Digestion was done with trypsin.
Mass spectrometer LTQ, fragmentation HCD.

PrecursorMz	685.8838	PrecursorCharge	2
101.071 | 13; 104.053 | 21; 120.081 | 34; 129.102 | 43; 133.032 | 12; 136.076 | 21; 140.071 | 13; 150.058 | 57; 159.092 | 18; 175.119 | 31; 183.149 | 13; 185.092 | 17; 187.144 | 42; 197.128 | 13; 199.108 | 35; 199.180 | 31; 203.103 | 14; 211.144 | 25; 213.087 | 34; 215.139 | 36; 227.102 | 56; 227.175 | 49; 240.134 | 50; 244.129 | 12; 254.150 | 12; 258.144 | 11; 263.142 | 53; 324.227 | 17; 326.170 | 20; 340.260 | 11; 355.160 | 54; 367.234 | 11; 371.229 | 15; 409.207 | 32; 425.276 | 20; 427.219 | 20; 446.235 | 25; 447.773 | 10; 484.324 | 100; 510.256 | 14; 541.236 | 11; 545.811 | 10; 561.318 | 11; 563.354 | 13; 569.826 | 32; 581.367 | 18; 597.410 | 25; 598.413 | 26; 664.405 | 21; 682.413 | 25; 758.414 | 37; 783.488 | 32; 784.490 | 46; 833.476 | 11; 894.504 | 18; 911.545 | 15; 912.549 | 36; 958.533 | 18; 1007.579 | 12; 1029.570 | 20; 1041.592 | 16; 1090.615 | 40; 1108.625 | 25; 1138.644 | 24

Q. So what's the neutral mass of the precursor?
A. 1369.753 Da, obtained as 2 × (m/z − 1.00728).

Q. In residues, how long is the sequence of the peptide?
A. Number of residues: 12.

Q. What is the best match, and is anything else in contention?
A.
1. EKPLLTPDITIM, 98%

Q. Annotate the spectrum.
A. 150.058 (y1), 263.142 (y2), 258.144 (b2), 581.367 (b5), 682.413 (b6), 894.504 (b8), 1007.579 (b9), 1108.625 (b10), 240.134 (b2-H2O), 563.354 (b5-H2O), 664.405 (b6-H2O), 1090.615 (b10-H2O), 545.811 (b10-H2O²⁺), 324.227 (int. PLL), 326.170 (int. PDI), 425.276 (int. PLLT), 427.219 (int. LTPD), 104.053 (imm(M))

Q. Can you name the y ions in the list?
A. y1 and y2.

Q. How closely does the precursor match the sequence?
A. Compared with the calculated m/z (685.8836), the error amounts to +0.3 ppm.

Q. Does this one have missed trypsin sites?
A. Count: 0.

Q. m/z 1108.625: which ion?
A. Identity of m/z 1108.625: b10 - the first 10 residues (EKPLLTPDIT), charge 1+.